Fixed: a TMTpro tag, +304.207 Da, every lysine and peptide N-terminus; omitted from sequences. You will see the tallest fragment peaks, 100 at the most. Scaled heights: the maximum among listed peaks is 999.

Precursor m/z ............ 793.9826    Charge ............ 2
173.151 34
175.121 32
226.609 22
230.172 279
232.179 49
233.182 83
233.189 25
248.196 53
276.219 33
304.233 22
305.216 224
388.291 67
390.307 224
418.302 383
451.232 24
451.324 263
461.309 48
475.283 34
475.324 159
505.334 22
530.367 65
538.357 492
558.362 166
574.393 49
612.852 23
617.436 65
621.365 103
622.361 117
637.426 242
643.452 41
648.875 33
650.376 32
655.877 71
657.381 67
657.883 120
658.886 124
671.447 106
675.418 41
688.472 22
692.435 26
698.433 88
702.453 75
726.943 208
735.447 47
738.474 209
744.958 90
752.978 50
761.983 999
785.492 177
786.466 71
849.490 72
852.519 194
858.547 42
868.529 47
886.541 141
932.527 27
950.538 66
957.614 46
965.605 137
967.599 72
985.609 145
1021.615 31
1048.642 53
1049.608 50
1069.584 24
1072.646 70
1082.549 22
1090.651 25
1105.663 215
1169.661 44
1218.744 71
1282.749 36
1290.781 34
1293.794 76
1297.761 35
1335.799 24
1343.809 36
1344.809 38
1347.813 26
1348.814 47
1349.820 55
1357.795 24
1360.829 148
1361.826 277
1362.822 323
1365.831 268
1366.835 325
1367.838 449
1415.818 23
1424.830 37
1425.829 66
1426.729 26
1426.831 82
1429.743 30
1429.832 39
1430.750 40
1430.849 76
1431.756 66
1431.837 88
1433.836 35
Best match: LGM(ox)LNTVSK
ID confidence: very strong, 99%
Modified residues: oxidation on M3
Calculated monoisotopic mass: 1585.9359 Da
Precursor error: +9.3 ppm
Explained intensity: 48%
Species: Mus musculus
Order taken from the database: none
Ions assigned: y1 at 451.324, y2 at 538.357, y3 at 637.426, y4 at 738.474, y5 at 852.519, y6 at 965.605, y8 at 1169.661, b1 at 418.302, b2 at 475.324, b3 at 622.361, b4 at 735.447, b5 at 849.490, b6 at 950.538, b7 at 1049.608, y7-CH4SO at 1048.642, y8-CH4SO at 1105.663, b3-CH4SO at 558.362, b4-CH4SO at 671.447, b5-CH4SO at 785.492, b6-CH4SO at 886.541, b6-H2O at 932.527, b7-CH4SO at 985.609, b8-CH4SO at 1072.646, a1 at 390.307, a7 at 1021.615, precursor-CH4SO²⁺ at 761.983, tag ion at 305.216

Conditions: Sample species: Mus musculus. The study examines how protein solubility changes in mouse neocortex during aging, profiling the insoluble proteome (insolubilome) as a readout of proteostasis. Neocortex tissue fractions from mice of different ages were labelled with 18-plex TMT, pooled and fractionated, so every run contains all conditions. The sample: run type: fraction series; material: neocortex; fraction: basic pH fraction 20. The digesting enzyme was trypsin. Acquisition: HCD on Orbitrap Exploris 480.